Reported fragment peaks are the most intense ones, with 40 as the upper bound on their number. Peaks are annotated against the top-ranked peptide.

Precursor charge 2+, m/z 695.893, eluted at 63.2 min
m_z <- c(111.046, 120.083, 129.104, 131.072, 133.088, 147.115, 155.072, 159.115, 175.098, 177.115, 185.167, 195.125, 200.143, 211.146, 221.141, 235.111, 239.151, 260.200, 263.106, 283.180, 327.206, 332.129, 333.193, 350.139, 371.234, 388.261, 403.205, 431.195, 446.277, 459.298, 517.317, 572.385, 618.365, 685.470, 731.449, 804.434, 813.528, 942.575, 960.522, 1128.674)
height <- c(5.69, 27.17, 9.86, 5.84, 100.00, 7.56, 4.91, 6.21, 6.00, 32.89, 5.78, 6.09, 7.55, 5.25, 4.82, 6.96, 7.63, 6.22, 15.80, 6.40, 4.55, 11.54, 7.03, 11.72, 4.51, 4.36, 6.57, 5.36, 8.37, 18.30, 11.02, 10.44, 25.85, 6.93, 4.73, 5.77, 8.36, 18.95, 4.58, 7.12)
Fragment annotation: y(1) +K = 147.115 | y(2) +L = 260.200 | y(3) +Q = 388.261 | y(4) +A = 459.298 | y(5) +I = 572.385 | y(6) +L = 685.470 | y(7) +Q = 813.528 | y(8) +E = 942.575 | y(10) +SV = 1128.674 | b(2) +FD = 263.106 | b(3) +S = 350.139 | y(1)-H2O = 129.104 | y(3)-NH3 = 371.234 | b(3)-H2O = 332.129 | b(4)-H2O = 431.195 | a(2) = 235.111 | imm F = 120.083
Suggested sequence: FDSVEQLIAQLK
Certainty: secure
Runners-up: n/a
PTMs: none | Monoisotopic mass: 1389.7504 Da | Matched intensity: 39% | Cleavages seen: 10 of 11 | Protein match: Riboflavin biosynthesis protein (ribF, A0AAW9JS48) | Protein positions: 289-300 | Protein's organism: Carnobacterium maltaromaticum
Likely also present: AKLPIVQQFTNDITAITGR [z=3] - b(2) = 200.143 | y(3) = 333.193 | y(4) = 446.277 | y(5) = 517.317 | y(6) = 618.365 | y(7) = 731.449 | y(9) = 960.522

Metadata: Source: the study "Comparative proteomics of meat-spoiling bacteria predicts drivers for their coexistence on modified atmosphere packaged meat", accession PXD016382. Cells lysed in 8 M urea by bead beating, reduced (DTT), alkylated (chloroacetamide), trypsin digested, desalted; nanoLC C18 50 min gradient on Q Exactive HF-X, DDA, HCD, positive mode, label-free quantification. Sample details: material: bacterial cells; medium: meat simulation medium; time: exponential growth phase. Digest: trypsin. Fragmentation was carried out by HCD, with Q Exactive HF-X as the instrument.